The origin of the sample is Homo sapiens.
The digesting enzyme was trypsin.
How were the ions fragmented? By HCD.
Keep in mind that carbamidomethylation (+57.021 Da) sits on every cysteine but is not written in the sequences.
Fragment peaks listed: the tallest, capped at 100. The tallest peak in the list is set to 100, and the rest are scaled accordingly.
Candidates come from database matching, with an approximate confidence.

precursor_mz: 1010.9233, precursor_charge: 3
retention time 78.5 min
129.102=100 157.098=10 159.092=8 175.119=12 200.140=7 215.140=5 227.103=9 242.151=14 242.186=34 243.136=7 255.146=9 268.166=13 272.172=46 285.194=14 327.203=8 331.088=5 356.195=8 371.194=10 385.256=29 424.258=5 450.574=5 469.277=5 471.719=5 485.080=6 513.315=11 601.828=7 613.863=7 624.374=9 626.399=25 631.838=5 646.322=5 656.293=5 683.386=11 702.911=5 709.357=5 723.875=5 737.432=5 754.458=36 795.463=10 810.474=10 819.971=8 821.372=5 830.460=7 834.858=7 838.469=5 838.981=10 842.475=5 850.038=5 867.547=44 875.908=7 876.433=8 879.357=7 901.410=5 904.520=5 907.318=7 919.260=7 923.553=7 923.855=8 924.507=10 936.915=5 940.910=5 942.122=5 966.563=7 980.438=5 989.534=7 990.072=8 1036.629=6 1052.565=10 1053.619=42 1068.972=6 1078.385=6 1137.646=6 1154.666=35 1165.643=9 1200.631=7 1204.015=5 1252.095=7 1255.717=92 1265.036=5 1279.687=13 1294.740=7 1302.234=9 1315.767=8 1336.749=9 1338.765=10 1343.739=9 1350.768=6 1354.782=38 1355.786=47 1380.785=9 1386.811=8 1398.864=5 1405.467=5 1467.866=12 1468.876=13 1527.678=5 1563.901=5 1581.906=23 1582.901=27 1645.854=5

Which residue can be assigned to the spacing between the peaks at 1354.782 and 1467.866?
Gap of 113.084 observed, consistent with residue mass 113.084 for leucine or isoleucine (L/I).

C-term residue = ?
Arginine, written R.

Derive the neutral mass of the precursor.
3029.748 Da, i.e. (m/z − 1.00728) × 3.

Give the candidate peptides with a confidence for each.
(carb)-LKPEIKDVIEQLNLVTTWLQLQIPR
How sure: 99%

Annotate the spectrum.
175.12,y1 +R
272.17,y2 +P
385.26,y3 +I
513.32,y4 +Q
626.40,y5 +L
754.46,y6 +Q
867.55,y7 +L
1053.62,y8 +W
1154.67,y9 +T
1255.72,y10 +T
1354.78,y11 +V
1467.87,y12 +L
1581.91,y13 +N
157.10,b1 +(carb)-L
285.19,b2 +K
624.37,b5 +PEI
966.56,b8 +KDV
1336.75,b11 +IEQ
838.98,b14^2 +LNL
255.15,y2-NH3
737.43,y6-NH3
1137.65,y9-NH3
268.17,b2-NH3
830.46,b14-NH3^2
129.10,a1
215.14,internal EI-CO
227.10,internal PE
242.15,internal QL
242.19,internal IK
243.14,internal EI
327.20,internal NLV
356.20,internal QLN
371.19,internal IEQ
469.28,internal QLNL
159.09,Imm-W
1355.79,y11 isotope
1468.88,y12 isotope
1582.90,y13 isotope